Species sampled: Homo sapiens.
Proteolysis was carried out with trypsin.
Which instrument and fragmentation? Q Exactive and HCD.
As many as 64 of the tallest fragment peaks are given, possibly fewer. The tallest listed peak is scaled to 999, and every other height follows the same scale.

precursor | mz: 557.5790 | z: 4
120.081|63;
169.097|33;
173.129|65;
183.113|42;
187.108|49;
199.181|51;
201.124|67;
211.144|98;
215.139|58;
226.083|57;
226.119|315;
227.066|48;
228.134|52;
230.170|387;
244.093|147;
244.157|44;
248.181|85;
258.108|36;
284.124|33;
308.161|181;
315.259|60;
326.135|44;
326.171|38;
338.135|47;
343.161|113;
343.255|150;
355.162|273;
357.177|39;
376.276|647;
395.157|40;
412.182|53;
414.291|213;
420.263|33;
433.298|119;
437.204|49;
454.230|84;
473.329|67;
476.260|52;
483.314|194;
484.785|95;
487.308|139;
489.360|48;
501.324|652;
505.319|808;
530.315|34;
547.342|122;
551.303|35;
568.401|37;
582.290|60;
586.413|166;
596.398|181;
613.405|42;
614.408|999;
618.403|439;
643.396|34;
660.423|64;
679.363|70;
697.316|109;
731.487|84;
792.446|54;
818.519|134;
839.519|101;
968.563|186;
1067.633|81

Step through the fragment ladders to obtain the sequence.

At charge 4+, a precursor m/z of 557.5790 gives a neutral mass of 2226.287 Da.

y ions in order from the C-terminus, measured from water plus a proton (19.018):
y1 376.276: +357.258 = K(+229.16)
y2 505.319: +129.043 = E
y3 618.403: +113.084 = L/I
y4 731.487: +113.084 = L/I
y5 818.519: +87.032 = S
Delta mass, final y ion to intact peptide (MH+): 1408.78 = an unassigned stretch

Reading the b ions from the N-terminus, with a proton (1.007) as the start:
b1 343.255: +342.248 = L/I with the terminal +229.16
b2 414.291: +71.036 = A
b3 501.324: +87.033 = S
b4 614.408: +113.084 = L/I
b6 839.519: +225.111 = possibly P + Q (order not shown)
b7 968.563: +129.044 = E
b8 1067.633: +99.070 = V

Given the precursor mass, the b ion at 1067.633 and the y ion at 818.519 break bonds that are 342.15 apart: an unassigned stretch

Reading, N- to C-terminus: [TMT6plex]-LASL<225.111>EV<342.15>SLLEK[TMT6plex] (unresolved stretches are given as masses). I and L are not distinguished.

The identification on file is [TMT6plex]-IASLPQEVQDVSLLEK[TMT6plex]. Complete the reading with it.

The gap of 225.111 is PQ, calculated 225.111.
The gap of 342.15 is QDV, calculated 342.154.
Total: 2226.288 Da calculated, 2226.287 Da from the precursor.

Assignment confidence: high
Ion assignments:
- int(VS-H2O), 169.097
- int(SL-CO), 173.129
- int(SL-H2O), 183.113
- int(VS), 187.108
- int(SL), 201.124
- int(LP), 211.144
- int(PQ), 226.119
- int(VQ), 228.134
- whole tag, 230.170
- int(QD), 244.093
- y2-H2O(2+), 244.157
- int(QE), 258.108
- a1, 315.259
- int(VQD), 343.161
- b1, 343.255
- int(PQE), 355.162
- int(QEV), 357.177
- y1, 376.276
- b2, 414.291
- int(PQEV), 454.230
- a3, 473.329
- b3-H2O, 483.314
- y2-H2O, 487.308
- b3, 501.324
- y2, 505.319
- int(PQEVQ), 582.290
- a4, 586.413
- b4-H2O, 596.398
- b4, 614.408
- y3, 618.403
- int(PQEVQD), 697.316
- y4, 731.487
- y5, 818.519
- b6, 839.519
- b7, 968.563
- b8, 1067.633